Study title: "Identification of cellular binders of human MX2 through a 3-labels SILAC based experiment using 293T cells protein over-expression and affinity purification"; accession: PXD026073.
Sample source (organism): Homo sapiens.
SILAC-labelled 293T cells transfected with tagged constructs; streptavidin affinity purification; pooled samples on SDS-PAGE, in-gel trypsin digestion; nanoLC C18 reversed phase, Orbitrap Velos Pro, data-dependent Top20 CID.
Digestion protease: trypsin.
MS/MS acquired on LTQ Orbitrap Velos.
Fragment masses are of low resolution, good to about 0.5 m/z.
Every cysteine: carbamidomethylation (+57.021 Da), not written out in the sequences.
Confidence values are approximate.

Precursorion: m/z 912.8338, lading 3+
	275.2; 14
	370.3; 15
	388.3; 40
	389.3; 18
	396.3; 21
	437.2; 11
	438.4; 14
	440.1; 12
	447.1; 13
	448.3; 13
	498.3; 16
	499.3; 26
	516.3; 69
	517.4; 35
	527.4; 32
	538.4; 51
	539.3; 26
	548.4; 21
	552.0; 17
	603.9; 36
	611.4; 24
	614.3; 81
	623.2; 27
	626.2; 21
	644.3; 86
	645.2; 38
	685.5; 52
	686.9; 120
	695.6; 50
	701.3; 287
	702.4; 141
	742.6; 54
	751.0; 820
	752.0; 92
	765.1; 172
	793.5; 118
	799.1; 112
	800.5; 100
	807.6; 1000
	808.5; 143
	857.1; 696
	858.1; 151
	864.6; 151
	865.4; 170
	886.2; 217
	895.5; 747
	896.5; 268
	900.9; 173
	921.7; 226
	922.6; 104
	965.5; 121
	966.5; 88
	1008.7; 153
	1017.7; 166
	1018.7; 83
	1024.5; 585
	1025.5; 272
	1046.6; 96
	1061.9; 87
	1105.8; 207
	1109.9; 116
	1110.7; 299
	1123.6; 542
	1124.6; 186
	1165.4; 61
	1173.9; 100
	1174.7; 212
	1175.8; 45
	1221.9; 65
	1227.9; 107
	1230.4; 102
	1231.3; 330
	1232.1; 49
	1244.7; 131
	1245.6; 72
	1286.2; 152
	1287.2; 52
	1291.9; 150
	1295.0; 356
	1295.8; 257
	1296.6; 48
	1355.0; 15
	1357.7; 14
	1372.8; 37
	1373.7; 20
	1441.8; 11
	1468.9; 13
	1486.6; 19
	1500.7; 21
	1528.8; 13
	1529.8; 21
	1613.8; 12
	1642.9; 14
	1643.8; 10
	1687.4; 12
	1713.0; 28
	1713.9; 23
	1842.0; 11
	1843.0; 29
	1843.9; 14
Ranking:
1) TFEIIVHQYIQQLVEPALSMLQK(+8)	0.99
Mods: a heavy SILAC label on K23
Explained intensity: 54%
Backbone bonds with an ion: 12 of 22
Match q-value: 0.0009
Protein match: Interferon-induced GTP-binding protein Mx2 (MX2, P20592)
Residues the ladder does not order: T1-V6, H7-I10, P16-L18
Peak assignments: 396.3 y3, 527.4 y4, 614.3 y5, 623.2 b10(2+), 685.5 b6-H2O, 686.9 b11(2+), 751.0 b12(2+), 807.6 b13(2+), 857.1 b14(2+), 895.5 y8, 896.5 y8+i, 921.7 b15(2+), 1008.7 y17-H2O(2+), 1017.7 y17(2+), 1024.5 y9, 1025.5 y9+i, 1061.9 b18(2+), 1105.8 b19(2+), 1123.6 y10, 1124.6 y10+i, 1227.9 b21(2+), 1244.7 b10 or y21(2+), 1291.9 b22(2+), 1372.8 b11, 1373.7 b11+i, 1500.7 b12, 1613.8 b13, 1713.0 b14, 1713.9 b14+i, 1842.0 b15